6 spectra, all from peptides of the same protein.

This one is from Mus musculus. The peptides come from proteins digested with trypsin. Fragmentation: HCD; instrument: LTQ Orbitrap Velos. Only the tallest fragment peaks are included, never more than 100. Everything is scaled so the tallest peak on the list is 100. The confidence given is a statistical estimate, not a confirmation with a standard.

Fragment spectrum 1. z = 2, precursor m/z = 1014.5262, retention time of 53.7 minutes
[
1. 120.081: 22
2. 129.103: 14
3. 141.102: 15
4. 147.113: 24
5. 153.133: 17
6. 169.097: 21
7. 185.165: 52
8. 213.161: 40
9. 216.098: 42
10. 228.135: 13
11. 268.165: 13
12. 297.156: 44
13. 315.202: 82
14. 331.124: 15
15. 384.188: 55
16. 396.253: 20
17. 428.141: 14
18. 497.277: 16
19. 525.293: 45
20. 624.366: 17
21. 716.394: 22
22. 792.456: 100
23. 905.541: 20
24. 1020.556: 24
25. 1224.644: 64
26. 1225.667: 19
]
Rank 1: LVSQDNFGFDLPAVEAATK[Label:13C(6)] - 99%
Assigned peaks: 120.081 is Imm-F; 141.102 is PA-CO internal; 153.133 is y(1)+; 169.097 is PA internal; 185.165 is a(2)+; 213.161 is b(2)+; 216.098 is SQ internal; 268.165 is PAV internal; 331.124 is SQD internal; 396.253 is y(4)+; 525.293 is y(5)+; 624.366 is y(6)+; 792.456 is y(8)+; 905.541 is y(9)+; 1020.556 is y(10)+; 1224.644 is y(12)+

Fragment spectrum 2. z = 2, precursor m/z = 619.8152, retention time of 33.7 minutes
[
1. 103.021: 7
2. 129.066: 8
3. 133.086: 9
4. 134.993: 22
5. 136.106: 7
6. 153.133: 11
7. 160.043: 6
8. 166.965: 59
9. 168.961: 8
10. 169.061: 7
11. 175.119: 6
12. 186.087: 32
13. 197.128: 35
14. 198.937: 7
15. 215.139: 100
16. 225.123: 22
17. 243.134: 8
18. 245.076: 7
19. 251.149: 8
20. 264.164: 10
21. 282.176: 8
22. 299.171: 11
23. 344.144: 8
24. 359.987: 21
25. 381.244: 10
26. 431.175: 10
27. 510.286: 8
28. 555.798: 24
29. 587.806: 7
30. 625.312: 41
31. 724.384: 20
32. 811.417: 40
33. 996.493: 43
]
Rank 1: EIGQSVDEVEK[Label:13C(6)] - 99%
Assigned peaks: 136.106 is y(1)-NH3+; 153.133 is y(1)+; 186.087 is GQ internal; 215.139 is a(2)+; 225.123 is b(2)-H2O+; 243.134 is b(2)+; 245.076 is DE internal; 264.164 is y(2)-H2O+; 282.176 is y(2)+; 299.171 is IGQ internal; 344.144 is VDE internal; 381.244 is y(3)+; 431.175 is SVDE internal; 510.286 is y(4)+; 625.312 is y(5)+; 724.384 is y(6)+; 811.417 is y(7)+; 996.493 is y(9)+

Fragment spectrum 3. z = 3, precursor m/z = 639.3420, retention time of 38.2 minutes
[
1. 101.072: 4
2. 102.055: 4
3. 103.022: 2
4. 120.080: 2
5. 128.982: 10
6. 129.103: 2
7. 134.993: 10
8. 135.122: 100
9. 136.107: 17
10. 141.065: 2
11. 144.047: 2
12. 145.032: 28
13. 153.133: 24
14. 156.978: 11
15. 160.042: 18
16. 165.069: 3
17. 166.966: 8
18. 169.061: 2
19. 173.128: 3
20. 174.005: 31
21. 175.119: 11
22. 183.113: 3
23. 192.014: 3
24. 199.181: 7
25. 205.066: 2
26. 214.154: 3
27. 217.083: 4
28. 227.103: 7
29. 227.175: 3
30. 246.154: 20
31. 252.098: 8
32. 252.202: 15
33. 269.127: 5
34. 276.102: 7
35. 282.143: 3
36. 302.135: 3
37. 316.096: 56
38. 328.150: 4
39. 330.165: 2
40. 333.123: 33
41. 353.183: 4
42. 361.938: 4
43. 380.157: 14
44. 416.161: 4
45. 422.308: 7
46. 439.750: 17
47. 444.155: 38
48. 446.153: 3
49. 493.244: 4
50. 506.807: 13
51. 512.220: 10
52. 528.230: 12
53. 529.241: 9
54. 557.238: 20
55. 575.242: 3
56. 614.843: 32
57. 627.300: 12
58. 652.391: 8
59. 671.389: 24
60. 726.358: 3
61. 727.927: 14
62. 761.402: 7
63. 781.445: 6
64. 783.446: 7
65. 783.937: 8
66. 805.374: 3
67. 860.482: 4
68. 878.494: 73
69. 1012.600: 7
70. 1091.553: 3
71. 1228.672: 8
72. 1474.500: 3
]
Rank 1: EGM[Oxidation]QLISEK[Label:13C(6)]PETEAVVK[Label:13C(6)] - 99%
Assigned peaks: 101.072 is Imm-Q; 102.055 is a(1)+; 135.122 is y(1)-H2O+; 136.107 is y(1)-NH3+; 153.133 is y(1)+; 169.061 is b(2)-H2O+; 199.181 is LI-CO internal; 205.066 is GM[Oxidation] internal; 217.083 is SE internal; 227.103 is PE internal; 227.175 is LI internal; 252.202 is y(2)+; 276.102 is M[Oxidation]Q internal; 302.135 is TEA internal; 316.096 is b(3)-H2O+; 328.150 is PET internal; 330.165 is ISE internal; 333.123 is GM[Oxidation]Q internal; 422.308 is y(4)+; 439.750 is y(8)++; 444.155 is b(4)-H2O+; 506.807 is y(9)++; 528.230 is PETEA internal; 557.238 is b(5)-H2O+; 575.242 is b(5)+; 614.843 is y(11)++; 627.300 is PETEAV internal; 652.391 is y(6)+; 671.389 is y(12)++; 727.927 is y(13)++; 781.445 is y(7)+; 783.446 is y(14)-NH3++; 860.482 is y(8)-H2O+; 878.494 is y(8)+; 1012.600 is y(9)+; 1228.672 is y(11)+

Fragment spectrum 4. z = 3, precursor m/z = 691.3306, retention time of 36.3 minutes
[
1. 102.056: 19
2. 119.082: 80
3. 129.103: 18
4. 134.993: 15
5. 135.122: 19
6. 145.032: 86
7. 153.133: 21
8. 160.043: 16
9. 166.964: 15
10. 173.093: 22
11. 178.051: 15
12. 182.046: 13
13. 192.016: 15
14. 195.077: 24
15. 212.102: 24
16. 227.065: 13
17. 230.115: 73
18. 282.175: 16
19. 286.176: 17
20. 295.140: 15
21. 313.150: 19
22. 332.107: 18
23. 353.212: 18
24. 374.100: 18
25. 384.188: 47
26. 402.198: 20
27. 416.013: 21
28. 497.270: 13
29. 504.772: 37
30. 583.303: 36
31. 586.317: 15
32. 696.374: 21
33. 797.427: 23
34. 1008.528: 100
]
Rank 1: TQTAIASEDM[Oxidation]PNTLTEAEK[Label:13C(6)] - 99%
Assigned peaks: 102.056 is Imm-E; 135.122 is y(1)-H2O+; 153.133 is y(1)+; 173.093 is TA internal; 212.102 is b(2)-H2O+; 230.115 is b(2)+; 282.175 is y(2)+; 286.176 is TAI internal; 313.150 is b(3)-H2O+; 332.107 is SED internal; 353.212 is y(3)+; 384.188 is b(4)-H2O+; 402.198 is b(4)+; 497.270 is b(5)-H2O+; 504.772 is y(9)++; 583.303 is y(5)+; 586.317 is b(6)+; 696.374 is y(6)+; 797.427 is y(7)+; 1008.528 is y(9)+

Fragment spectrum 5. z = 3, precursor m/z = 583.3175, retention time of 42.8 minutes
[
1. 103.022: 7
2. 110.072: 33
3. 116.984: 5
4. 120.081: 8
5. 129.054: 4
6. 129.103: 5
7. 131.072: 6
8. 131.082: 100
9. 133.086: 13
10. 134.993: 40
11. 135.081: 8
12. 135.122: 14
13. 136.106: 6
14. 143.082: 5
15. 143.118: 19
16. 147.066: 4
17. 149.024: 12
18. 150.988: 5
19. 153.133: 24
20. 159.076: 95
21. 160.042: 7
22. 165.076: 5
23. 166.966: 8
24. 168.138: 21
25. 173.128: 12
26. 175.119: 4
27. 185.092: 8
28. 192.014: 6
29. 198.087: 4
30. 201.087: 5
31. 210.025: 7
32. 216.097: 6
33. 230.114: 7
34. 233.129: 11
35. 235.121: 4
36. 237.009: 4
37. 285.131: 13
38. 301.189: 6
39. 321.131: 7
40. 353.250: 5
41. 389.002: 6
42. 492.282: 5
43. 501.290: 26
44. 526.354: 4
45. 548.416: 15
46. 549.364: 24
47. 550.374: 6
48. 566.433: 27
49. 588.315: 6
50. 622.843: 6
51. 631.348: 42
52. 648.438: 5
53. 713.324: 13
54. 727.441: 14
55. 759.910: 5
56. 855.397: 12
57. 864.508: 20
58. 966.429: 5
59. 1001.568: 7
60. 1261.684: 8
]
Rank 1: SAASGIPYHSEVPVSLK[Label:13C(6)] - 99%
Assigned peaks: 110.072 is Imm-H; 131.082 is a(2)+; 135.122 is y(1)-H2O+; 136.106 is y(1)-NH3+; 143.082 is AA internal; 153.133 is y(1)+; 159.076 is b(2)+; 198.087 is ASG-H2O internal; 216.097 is ASG internal; 230.114 is b(3)+; 353.250 is y(3)+; 492.282 is y(9)-H2O++; 501.290 is y(9)++; 549.364 is y(5)+; 622.843 is y(11)-NH3++; 631.348 is y(11)++; 648.438 is y(6)+; 713.324 is PYHSEV internal; 759.910 is y(14)++; 864.508 is y(8)+; 1001.568 is y(9)+; 1261.684 is y(11)+

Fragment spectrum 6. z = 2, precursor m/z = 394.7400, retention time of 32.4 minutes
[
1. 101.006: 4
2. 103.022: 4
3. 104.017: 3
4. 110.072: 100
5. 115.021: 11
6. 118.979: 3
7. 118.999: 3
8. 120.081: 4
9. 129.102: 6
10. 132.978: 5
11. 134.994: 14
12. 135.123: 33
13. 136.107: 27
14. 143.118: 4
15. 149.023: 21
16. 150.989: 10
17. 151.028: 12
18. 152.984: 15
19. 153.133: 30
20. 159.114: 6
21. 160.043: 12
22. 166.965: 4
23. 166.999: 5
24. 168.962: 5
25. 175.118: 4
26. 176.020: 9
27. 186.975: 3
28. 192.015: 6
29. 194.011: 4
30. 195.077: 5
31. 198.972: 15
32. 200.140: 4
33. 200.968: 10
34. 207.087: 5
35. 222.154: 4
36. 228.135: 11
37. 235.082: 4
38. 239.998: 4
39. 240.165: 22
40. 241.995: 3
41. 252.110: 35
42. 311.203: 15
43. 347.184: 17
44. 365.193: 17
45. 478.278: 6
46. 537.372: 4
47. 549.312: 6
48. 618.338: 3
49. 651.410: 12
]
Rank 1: HNLLASK[Label:13C(6)] - 99%
Assigned peaks: 110.072 is Imm-H; 135.123 is y(1)-H2O+; 136.107 is y(1)-NH3+; 153.133 is y(1)+; 200.140 is NL-CO internal; 222.154 is y(2)-H2O+; 228.135 is NL internal; 235.082 is b(2)-NH3+; 240.165 is y(2)+; 252.110 is b(2)+; 311.203 is y(3)+; 347.184 is b(3)-H2O+; 365.193 is b(3)+; 478.278 is b(4)+; 537.372 is y(5)+; 549.312 is b(5)+; 618.338 is b(6)-H2O+; 651.410 is y(6)+

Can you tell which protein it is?
Spectrin beta chain, non-erythrocytic 1 (Sptbn1, Q62261).